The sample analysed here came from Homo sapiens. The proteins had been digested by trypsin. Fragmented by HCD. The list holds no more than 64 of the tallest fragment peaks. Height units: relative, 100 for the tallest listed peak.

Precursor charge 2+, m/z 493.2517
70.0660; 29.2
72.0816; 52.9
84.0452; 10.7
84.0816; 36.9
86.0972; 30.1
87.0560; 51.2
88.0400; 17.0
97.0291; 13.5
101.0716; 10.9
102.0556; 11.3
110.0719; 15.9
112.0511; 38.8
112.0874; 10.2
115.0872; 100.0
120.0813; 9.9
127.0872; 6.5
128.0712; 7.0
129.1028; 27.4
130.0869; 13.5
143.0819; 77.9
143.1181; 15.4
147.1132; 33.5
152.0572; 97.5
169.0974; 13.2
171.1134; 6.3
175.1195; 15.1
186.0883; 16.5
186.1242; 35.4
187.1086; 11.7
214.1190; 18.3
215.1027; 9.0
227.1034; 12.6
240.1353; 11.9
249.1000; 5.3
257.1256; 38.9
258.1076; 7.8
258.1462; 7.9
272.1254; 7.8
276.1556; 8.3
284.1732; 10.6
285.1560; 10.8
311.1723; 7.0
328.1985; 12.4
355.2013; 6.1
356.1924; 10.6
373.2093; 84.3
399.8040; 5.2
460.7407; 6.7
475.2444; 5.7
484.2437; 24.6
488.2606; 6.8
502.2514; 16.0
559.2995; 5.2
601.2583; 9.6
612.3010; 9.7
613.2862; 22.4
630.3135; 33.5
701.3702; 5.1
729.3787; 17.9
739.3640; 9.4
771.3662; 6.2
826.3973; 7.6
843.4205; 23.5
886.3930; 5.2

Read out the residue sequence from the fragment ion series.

Precursor m/z 493.2517 at 2+ works out to 984.489 Da neutral mass.

y ions in order from the C-terminus, measured from water plus a proton (19.018):
y1 147.1132: +128.0954 = K
y2 276.1556: +129.0424 = E
y3 373.2093: +97.0537 = P
y4 502.2514: +129.0421 = E
y5 630.3135: +128.0621 = Q
y6 729.3787: +99.0652 = V
y7 843.4205: +114.0418 = N
From the last y ion to the intact peptide (MH+): 142.08 = possibly A + A

In the b series, reading runs from the N-terminus and begins at a proton (1.007):
b2 143.0819: +142.0746 = possibly A + A
b3 257.1256: +114.0437 = N
b4 356.1924: +99.0668 = V

Reading, N- to C-terminus: (142.0746 Da)NVQEPEK (unresolved stretches are given as masses).

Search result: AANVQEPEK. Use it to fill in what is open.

142.0746: AA, 142.074 by calculation
Whole peptide: calculated 984.488 Da, measured 984.489.

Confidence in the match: 99%
Fragment ions:
  70.0660 immonium P
  72.0816 immonium V
  84.0452 immonium E-H2O
  84.0816 immonium K-NH3
  87.0560 immonium N
  101.0716 immonium Q
  102.0556 immonium E
  115.0872 a(2)
  129.1028 y(1)-H2O
  130.0869 y(1)-NH3
  143.0819 b(2)
  147.1132 y(1)
  186.0883 AN internal
  186.1242 NV-CO internal
  214.1190 NV internal
  227.1034 EP internal
  257.1256 b(3)
  258.1076 QE internal
  258.1462 y(2)-H2O
  276.1556 y(2)
  285.1560 ANV internal
  328.1985 a(4)
  355.2013 y(3)-H2O
  356.1924 b(4)
  373.2093 y(3)
  484.2437 y(4)-H2O
  502.2514 y(4)
  612.3010 y(5)-H2O
  630.3135 y(5)
  729.3787 y(6)
  826.3973 y(7)-NH3
  843.4205 y(7)